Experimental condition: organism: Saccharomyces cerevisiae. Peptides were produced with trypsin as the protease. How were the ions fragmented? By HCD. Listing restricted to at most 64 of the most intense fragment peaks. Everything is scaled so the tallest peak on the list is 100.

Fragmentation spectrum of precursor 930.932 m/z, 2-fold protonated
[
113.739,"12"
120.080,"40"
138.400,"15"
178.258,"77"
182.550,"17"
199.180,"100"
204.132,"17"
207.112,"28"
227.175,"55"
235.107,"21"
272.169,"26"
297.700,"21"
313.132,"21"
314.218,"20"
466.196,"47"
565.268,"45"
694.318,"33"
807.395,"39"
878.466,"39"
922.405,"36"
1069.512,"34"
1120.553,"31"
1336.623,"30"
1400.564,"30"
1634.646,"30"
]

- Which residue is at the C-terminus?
  Lysine, K.

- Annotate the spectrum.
  imm F = 120.080, a2 = 199.180, y2 = 204.132, SF-CO internal = 207.112, b2 = 227.175, SF internal = 235.107, y4 = 466.196, y5 = 565.268, y6 = 694.318, y7 = 807.395, y8 = 922.405, y12 = 1400.564

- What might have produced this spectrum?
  {"LLSFTDDFDLEVM(ox)DGK": "almost certain"}

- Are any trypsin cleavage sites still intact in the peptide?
  Count: 0.